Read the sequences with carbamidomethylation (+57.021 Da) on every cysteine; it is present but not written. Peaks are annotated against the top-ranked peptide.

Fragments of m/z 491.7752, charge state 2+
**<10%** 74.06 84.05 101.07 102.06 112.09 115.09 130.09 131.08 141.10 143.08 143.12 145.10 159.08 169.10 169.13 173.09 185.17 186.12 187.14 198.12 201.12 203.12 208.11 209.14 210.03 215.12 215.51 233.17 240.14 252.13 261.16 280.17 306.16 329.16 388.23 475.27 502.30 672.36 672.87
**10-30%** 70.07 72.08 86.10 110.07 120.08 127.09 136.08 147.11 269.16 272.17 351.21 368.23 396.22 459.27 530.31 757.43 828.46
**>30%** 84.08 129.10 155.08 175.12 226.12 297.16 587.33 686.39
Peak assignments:
m/z 175.12: y1
m/z 388.23: y4
m/z 459.27: y5
m/z 530.31: y6
m/z 587.33: y7
m/z 686.39: y8
m/z 757.43: y9
m/z 828.46: y10
m/z 155.08: b2
m/z 226.12: b3
m/z 297.16: b4
m/z 396.22: b5
m/z 208.11: b3-H2O
m/z 127.09: a2
m/z 198.12: a3
m/z 269.16: a4
m/z 368.23: a5
m/z 115.09: internal AA-CO
m/z 141.10: internal PA-CO
m/z 143.08: internal AA
m/z 169.10: internal PA
m/z 240.14: internal PAA
m/z 70.07: immonium P
m/z 72.08: immonium V
m/z 112.09: immonium R-NH3
Call: GPAAVGAAAAAR
Estimated probability: 0.99
PTMs: none; Intensity explained: 59%; Bonds covered: 8 of 11; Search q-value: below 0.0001; Protein: ENTH domain-containing protein (Esi_0174_0027, D8LGM3); Residues: 152-163

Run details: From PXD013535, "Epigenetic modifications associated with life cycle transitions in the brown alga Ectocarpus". Derived from Ectocarpus siliculosus. Recorded for this sample: strain: Ec32; material: histones from isolated nuclei; extract: acid-extracted histones, SDS-PAGE gel band, protease digest. Proteins were subjected to digestion with trypsin. The fragmentation method was HCD, and the measurements were made on Q Exactive HF-X.